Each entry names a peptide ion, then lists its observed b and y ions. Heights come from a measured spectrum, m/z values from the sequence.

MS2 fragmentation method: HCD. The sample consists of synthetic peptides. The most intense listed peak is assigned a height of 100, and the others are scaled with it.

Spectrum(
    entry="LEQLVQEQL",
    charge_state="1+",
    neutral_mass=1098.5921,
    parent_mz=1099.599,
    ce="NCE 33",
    mass=[243.1339,260.1605,371.1925,389.2031,484.2766,517.2617,583.3450,616.3301,711.4036,840.4462],
    intensity=[26,10,100,3,32,4,11,1,4,3],
    assignment=["b(2)","y(2)","b(3)","y(3)","b(4)","y(4)","b(5)","y(5)","b(6)","b(7)"]
)

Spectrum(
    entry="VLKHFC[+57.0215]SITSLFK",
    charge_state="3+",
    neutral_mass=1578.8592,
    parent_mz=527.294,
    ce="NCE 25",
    mass=[147.1128,213.1598,294.1812,393.2100,436.7260,478.2495,478.3136,493.2680,543.7919,551.7837,587.3079,595.3450,620.3132,643.8499,684.3607,708.4291,740.9027,795.4611,955.4918,1102.5602],
    intensity=[18,18,11,11,7,4,4,14,4,11,11,36,32,11,100,11,75,18,7,7],
    assignment=["y(1)","b(2)","y(2)","b(6)++","b(7)++","y(8)++","b(4)","b(8)++","b(9)++","y(9)++","b(10)++","y(5)","y(10)++","b(11)++","y(11)++","y(6)","y(12)++","y(7)","y(8)","y(9)"]
)

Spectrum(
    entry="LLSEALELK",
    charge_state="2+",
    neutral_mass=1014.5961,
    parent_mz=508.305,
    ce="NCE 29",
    mass=[147.1128,227.1754,260.1969,314.2074,389.2395,395.2213,451.7633,502.3235,573.3607,702.4033,789.4352,902.5193],
    intensity=[3,21,6,2,4,1,1,4,10,7,100,15],
    assignment=["y(1)","b(2)","y(2)","b(3)","y(3)","y(7)++","y(8)++","y(4)","y(5)","y(6)","y(7)","y(8)"]
)

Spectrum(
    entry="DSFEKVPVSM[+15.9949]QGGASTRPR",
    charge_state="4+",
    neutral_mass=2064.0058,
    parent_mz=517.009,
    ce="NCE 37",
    mass=[175.1190,203.0663,272.1717,344.1985,350.1347,372.7092,401.2199,402.2003,453.8981,465.2492,479.1772,495.2505,538.7669,582.2830,607.2722,631.8171,680.3435,706.3406,729.8777,801.4326,803.3934,902.4618],
    intensity=[38,22,38,7,7,25,100,5,24,96,24,5,27,73,16,11,78,85,7,13,15,7],
    assignment=["y(1)","b(2)","y(2)","y(6)++","b(3)","y(7)++","y(8)++","b(7)++","y(13)+++","y(9)++","b(4)","b(9)++","y(10)++","y(11)++","b(5)","y(12)++","y(13)++","b(6)","y(14)++","y(8)","b(7)","b(8)"]
)

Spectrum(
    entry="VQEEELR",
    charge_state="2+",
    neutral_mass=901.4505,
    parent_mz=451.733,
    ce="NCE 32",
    mass=[175.1190,228.1343,288.2030,357.1768,417.2456,546.2882,675.3308,803.3893],
    intensity=[16,19,15,2,13,25,100,17],
    assignment=["y(1)","b(2)","y(2)","b(3)","y(3)","y(4)","y(5)","y(6)"]
)

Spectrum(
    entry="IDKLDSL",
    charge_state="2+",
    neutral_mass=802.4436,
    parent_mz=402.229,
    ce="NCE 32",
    mass=[132.1019,219.1339,229.1183,293.1658,334.1609,336.6818,357.2133,447.2449,470.2973,575.3399,585.3243,672.3563,690.3668],
    intensity=[82,54,25,3,5,2,69,7,17,46,15,50,100],
    assignment=["y(1)","y(2)","b(2)","b(5)++","y(3)","b(6)++","b(3)","y(4)","b(4)","y(5)","b(5)","b(6)","y(6)"]
)

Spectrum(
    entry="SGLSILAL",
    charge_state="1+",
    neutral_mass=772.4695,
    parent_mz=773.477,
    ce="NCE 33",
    mass=[132.1019,203.1390,258.1448,316.2231,345.1768,458.2609,571.3450,642.3821],
    intensity=[3,39,100,5,51,89,27,22],
    assignment=["y(1)","y(2)","b(3)","y(3)","b(4)","b(5)","b(6)","b(7)"]
)

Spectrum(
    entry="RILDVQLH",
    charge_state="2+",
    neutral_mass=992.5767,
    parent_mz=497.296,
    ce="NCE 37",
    mass=[156.0768,269.1608,383.2765,496.2878,498.3035,597.3719,725.4304,838.5145],
    intensity=[100,12,3,1,55,24,37,8],
    assignment=["y(1)","y(2)","b(3)","y(4)","b(4)","b(5)","b(6)","b(7)"]
)

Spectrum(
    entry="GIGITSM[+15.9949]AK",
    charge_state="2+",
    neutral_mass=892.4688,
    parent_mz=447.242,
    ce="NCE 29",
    mass=[147.1128,171.1128,218.1499,228.1343,341.2183,365.1853,452.2173,553.2650,666.3491,723.3705],
    intensity=[7,35,4,24,2,4,13,68,9,100],
    assignment=["y(1)","b(2)","y(2)","b(3)","b(4)","y(3)","y(4)","y(5)","y(6)","y(7)"]
)

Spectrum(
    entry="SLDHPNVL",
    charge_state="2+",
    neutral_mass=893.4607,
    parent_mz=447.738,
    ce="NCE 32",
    mass=[132.1019,201.1234,231.1703,332.6561,442.2660,453.2092,550.2620,664.3049,694.3519,763.3734,807.4359],
    intensity=[60,15,7,8,14,54,8,100,10,31,2],
    assignment=["y(1)","b(2)","y(2)","b(6)++","y(4)","b(4)","b(5)","b(6)","y(6)","b(7)","y(7)"]
)

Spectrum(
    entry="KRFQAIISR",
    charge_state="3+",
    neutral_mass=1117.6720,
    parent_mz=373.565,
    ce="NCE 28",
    mass=[175.1190,188.1212,216.6395,244.6632,262.1510,280.6688,316.1874,372.7294,375.2350,432.2718,488.3191,495.7958,559.3562,631.3674,744.4515],
    intensity=[9,4,3,3,27,2,6,4,100,2,27,12,13,9,2],
    assignment=["y(1)","y(3)++","b(3)++","y(4)++","y(2)","b(4)++","b(5)++","b(6)++","y(3)","b(3)","y(4)","y(8)++","y(5)","b(5)","b(6)"]
)

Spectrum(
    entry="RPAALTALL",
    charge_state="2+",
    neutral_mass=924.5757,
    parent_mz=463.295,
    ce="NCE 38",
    mass=[132.1019,245.1860,254.1611,305.6872,325.1983,341.2057,396.2354,509.3195,610.3671,681.4042,794.4883],
    intensity=[27,14,1,2,2,1,19,13,41,100,14],
    assignment=["y(1)","y(2)","b(2)","b(6)++","b(3)","b(7)++","b(4)","b(5)","b(6)","b(7)","b(8)"]
)

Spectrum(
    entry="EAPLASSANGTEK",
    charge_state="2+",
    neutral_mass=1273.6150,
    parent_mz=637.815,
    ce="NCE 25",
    mass=[201.0870,298.1397,411.2238,482.2609,537.7749,548.2675,573.2935,619.3046,706.3366,793.3687,864.4058,977.4898,1074.5426],
    intensity=[2,2,2,3,100,2,2,3,6,19,15,3,5],
    assignment=["b(2)","b(3)","b(4)","b(5)","y(11)++","y(5)","y(12)++","y(6)","y(7)","y(8)","y(9)","y(10)","y(11)"]
)

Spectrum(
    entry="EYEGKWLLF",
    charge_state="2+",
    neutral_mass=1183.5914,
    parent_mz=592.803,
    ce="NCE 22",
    mass=[166.0863,279.1703,293.1132,392.2544,422.1558,446.7500,453.7214,510.2635,528.2817,578.3337,607.2722,706.4286,763.4501,793.3515,892.4927,906.4356,1019.5197],
    intensity=[100,48,13,2,2,3,4,15,2,2,2,4,28,4,32,22,30],
    assignment=["y(1)","y(2)","b(2)","y(3)","b(3)","y(7)++","b(7)++","b(8)++","y(8)++","y(4)","b(5)","y(5)","y(6)","b(6)","y(7)","b(7)","b(8)"]
)